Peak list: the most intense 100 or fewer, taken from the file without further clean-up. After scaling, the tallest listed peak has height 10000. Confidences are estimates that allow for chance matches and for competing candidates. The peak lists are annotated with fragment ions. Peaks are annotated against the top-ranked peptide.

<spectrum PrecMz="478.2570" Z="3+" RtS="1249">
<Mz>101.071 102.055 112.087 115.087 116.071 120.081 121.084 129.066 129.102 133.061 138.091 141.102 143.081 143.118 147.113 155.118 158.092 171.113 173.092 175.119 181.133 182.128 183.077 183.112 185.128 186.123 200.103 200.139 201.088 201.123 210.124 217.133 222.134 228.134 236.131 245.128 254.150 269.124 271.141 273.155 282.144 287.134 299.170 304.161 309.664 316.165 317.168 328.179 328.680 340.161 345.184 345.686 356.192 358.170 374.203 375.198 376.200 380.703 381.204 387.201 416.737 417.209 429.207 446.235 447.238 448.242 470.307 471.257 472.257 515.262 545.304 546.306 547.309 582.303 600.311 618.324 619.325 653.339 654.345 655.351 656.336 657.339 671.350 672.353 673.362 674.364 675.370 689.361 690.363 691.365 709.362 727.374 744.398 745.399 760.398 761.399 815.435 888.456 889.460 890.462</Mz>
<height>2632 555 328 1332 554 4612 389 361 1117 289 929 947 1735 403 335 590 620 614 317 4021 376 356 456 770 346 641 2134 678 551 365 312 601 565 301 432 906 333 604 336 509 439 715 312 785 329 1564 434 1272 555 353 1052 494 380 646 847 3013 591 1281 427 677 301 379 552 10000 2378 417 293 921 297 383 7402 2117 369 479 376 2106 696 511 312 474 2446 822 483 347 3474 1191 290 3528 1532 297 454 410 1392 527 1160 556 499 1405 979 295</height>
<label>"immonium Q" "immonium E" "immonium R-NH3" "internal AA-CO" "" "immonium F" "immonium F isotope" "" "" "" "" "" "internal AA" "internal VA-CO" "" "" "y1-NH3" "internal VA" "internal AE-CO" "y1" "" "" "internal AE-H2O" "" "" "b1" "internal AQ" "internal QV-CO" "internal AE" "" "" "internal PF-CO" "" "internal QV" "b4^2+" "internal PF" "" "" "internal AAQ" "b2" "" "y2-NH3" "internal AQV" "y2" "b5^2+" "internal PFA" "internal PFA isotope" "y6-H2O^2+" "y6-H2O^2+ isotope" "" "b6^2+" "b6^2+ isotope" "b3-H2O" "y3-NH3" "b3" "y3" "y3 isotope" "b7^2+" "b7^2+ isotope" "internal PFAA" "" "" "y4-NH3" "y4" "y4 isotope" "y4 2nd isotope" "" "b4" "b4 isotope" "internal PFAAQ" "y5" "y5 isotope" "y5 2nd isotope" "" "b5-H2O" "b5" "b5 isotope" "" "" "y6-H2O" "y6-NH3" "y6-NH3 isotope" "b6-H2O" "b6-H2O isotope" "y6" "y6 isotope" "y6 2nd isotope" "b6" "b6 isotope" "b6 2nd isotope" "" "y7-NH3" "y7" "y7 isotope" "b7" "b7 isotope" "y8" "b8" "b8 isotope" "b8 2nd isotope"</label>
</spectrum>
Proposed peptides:
  (+57.02)-KSTPFAAQVAAER: favoured
  K(+57.02)STPFAAQVAAER: outside chance

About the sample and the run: The digest was prepared with trypsin. Fragmentation type: HCD.